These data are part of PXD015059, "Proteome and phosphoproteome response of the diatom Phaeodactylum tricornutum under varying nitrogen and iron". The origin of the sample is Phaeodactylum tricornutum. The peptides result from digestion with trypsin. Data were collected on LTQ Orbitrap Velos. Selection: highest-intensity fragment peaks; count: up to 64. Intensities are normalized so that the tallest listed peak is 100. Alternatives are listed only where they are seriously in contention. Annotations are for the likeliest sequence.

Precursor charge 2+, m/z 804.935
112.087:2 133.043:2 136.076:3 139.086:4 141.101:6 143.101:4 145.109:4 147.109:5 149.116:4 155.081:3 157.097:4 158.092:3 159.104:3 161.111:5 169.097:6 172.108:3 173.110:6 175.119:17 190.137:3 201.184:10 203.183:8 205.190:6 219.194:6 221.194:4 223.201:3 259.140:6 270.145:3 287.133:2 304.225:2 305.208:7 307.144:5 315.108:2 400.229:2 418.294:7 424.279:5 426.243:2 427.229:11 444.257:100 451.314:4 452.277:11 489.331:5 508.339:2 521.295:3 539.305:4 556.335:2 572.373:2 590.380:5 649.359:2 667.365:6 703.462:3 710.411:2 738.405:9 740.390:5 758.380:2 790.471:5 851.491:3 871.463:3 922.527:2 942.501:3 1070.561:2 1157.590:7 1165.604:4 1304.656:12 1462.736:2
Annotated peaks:
ion	m/z
y1 +R	175.119
y4 +PAT	444.257
y7 +AQD	758.380
y8 +L	871.463
y9 +A	942.501
y10 +Q	1070.561
y11 +S	1157.590
b1 +[+304.2054]-F	452.277
b2 +S	539.305
b3 +Q	667.365
b4 +A	738.405
b5 +L	851.491
b6 +A	922.527
b8 +QD	1165.604
y1-NH3	158.092
y2-NH3	259.140
y4-H2O	426.243
y4-NH3	427.229
b2-H2O	521.295
b3-H2O	649.359
a1	424.279
a4	710.411
PA-CO internal	141.101
PA internal	169.097
PAT internal	270.145
SQA internal	287.133
imm(R-NH3)	112.087
Proposed peptides:
* [+304.2054]-FSQALAQDPATR 99%
PTMs: an iTRAQ 8-plex tag on the N-terminus
Theoretical neutral mass: 1607.8574 Da
Share of listed intensity explained: 58%
Backbone bonds with an ion: 8 of 11
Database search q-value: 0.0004
From protein: Photosystem I P700 chlorophyll a apoprotein A2 (psaB, A0T0M7)
Protein positions: 8-19
Organism: Phaeodactylum tricornutum
Neutral mass: 1607.855 Da
Order not fixed by the main ion series: Q7-D8, P9-T11